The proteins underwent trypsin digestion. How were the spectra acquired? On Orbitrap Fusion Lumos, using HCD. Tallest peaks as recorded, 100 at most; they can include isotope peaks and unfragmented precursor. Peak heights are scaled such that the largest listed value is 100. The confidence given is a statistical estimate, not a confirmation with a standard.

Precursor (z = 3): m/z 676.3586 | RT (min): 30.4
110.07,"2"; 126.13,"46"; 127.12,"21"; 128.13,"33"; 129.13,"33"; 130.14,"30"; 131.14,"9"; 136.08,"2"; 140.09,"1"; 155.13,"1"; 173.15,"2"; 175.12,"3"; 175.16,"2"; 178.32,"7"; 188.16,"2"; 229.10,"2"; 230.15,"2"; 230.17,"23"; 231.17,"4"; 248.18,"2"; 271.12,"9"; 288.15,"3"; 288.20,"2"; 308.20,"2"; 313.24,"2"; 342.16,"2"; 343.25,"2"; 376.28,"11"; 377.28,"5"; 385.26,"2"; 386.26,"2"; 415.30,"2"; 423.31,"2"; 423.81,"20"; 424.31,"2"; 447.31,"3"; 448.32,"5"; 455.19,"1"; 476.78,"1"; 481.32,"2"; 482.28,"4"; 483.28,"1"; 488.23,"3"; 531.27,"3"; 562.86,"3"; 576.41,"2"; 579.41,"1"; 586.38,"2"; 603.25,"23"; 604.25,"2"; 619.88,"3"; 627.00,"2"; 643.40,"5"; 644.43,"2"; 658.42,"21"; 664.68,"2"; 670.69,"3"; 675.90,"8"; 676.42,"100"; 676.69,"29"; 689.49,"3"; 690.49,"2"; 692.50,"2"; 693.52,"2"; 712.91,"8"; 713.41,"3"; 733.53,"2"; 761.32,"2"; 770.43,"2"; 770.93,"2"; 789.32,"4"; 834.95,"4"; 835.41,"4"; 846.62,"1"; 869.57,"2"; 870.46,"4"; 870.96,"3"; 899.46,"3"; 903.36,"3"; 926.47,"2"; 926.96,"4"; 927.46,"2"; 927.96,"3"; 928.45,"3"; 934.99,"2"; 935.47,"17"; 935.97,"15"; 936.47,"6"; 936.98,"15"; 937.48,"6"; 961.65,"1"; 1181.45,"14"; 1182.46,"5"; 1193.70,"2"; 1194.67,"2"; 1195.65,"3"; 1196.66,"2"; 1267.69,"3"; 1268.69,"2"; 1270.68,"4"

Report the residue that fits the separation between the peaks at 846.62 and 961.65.
Subtraction gives 115.03, which matches the residue mass of aspartate (D) (115.03).

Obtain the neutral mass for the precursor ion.
Using (m/z − 1.00728) × 3, the mass is 2026.054 Da.

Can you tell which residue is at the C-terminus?
Lysine (K)

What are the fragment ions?
376.28 y1
733.53 y2
846.62 y3
423.81 y3++
961.65 y4
481.32 y4++
562.86 y5++
619.88 y6++
712.91 y8++
770.43 y9++
834.95 y10++
870.46 y11++
288.15 b2
488.23 b4
603.25 b5
789.32 b7
903.36 b8
1181.45 b10
415.30 y3-NH3++
271.12 b2-NH3
342.16 b3-NH3
761.32 a7
670.69 prec-NH3+++
586.38 int DIK[+229.1629]
136.08 immonium Y
230.17 intact tag
126.13 reporter
127.12 reporter
128.13 reporter
129.13 reporter
130.14 reporter
131.14 reporter
231.17 intact tag M+1
377.28 y1 M+1
424.31 y3++ M+1
604.25 b5 M+1
713.41 y8++ M+1
770.93 y9++ M+1
1182.46 b10 M+1

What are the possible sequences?
MRAEDGENYDIK[+229.1629]K[+229.1629]
Confidence in the match: high

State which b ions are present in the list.
b2, b4, b5, b7, b8 and b10.

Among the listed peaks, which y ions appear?
y1, y2, y3, y4, y5, y6, y8, y9, y10 and y11.

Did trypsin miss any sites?
Cleavage did not occur after R2 and K12; the total is 2.